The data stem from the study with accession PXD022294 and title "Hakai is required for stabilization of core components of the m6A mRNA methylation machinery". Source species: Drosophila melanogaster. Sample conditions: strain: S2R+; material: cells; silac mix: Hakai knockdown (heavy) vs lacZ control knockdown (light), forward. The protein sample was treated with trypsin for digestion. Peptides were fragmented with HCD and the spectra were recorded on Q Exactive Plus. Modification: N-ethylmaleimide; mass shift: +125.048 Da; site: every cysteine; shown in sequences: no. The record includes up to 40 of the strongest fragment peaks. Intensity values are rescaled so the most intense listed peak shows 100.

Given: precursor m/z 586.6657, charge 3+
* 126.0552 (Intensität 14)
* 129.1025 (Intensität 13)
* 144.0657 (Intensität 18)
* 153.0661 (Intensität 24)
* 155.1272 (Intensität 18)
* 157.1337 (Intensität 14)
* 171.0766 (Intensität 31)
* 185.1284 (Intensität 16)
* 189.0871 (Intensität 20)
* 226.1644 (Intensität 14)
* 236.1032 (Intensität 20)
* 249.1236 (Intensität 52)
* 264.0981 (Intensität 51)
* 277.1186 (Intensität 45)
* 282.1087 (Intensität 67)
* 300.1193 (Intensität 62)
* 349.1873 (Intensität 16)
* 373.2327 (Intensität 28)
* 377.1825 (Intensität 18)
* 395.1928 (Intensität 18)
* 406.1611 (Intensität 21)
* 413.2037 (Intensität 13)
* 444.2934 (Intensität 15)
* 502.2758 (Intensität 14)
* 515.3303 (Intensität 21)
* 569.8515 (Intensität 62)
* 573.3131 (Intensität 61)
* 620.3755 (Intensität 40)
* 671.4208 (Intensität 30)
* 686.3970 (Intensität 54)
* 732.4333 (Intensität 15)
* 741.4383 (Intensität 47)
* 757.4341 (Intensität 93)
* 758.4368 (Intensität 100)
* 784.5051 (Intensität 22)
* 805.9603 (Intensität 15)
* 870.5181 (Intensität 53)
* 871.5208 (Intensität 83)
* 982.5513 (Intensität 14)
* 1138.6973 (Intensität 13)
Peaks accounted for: 444.2934 [y(4)], 515.3303 [y(5) +A], 671.4208 [y(7) +GV], 784.5051 [y(8) +L], 1138.6973 [y(11) +PEK], 569.8515 [y(11) 2+], 620.3755 [y(12) 2+ +T], 741.4383 [y(14) 2+ +EL], 805.9603 [y(15) 2+ +E], 277.1186 [b(2) +FE], 406.1611 [b(3) +E], 732.4333 [y(14)-H2O 2+], 249.1236 [a(2)]
Putative peptide: FEELTPEKLGVAGLVR
Confidence: confident, 99%
Mods: none; Molecular formula: C80H132N20O24; Precursor error: +1.7 ppm; Bonds covered: 9 of 15; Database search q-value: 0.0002; Observed mass: 1756.975 Da; Residues the ladder does not order: P6-K8, G10-V11, G13-R16